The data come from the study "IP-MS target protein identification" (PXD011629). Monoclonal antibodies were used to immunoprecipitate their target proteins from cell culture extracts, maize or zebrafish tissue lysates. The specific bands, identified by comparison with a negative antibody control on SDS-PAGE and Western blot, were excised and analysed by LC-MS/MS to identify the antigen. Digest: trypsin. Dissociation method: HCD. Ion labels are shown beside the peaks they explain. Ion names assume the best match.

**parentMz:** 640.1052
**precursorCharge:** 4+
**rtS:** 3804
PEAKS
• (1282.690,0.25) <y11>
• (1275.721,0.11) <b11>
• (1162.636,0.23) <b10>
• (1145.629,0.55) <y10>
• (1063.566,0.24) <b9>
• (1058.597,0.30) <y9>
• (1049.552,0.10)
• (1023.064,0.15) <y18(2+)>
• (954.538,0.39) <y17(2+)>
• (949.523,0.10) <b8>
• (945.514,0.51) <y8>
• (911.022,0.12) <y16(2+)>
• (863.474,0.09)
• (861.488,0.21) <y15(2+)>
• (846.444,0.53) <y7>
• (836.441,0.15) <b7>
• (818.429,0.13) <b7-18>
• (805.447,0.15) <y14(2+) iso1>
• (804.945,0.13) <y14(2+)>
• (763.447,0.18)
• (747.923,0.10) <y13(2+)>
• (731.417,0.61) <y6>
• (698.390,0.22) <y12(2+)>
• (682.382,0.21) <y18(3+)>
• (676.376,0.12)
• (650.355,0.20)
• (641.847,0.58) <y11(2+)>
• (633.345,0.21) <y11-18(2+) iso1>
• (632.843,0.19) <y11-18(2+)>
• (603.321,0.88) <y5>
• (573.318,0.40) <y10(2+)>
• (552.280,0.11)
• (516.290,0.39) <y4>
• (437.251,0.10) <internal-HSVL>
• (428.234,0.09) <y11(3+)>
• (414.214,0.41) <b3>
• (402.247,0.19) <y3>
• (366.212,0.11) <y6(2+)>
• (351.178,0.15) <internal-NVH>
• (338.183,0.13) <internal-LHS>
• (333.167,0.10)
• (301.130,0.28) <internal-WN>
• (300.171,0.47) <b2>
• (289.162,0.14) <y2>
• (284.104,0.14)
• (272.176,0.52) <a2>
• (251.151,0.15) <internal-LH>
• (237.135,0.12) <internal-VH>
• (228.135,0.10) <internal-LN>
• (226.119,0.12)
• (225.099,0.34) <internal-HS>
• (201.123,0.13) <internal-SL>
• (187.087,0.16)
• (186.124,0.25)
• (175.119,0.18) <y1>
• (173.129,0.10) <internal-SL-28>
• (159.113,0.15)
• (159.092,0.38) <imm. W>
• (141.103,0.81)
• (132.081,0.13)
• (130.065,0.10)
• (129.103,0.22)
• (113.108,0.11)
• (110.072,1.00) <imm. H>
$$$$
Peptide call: IWNVHSVLNVLHSLVDKSNINR
Confidence: secure, 99%
Alternatives: none found
Elemental formula: C114H185N35O32
Theoretical neutral mass: 2556.3925 Da
Explained intensity: 81%
Bond coverage: 20 of 21
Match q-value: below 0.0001
Precursor neutral mass: 2556.392 Da
Residues whose order the peaks leave open: I1-W2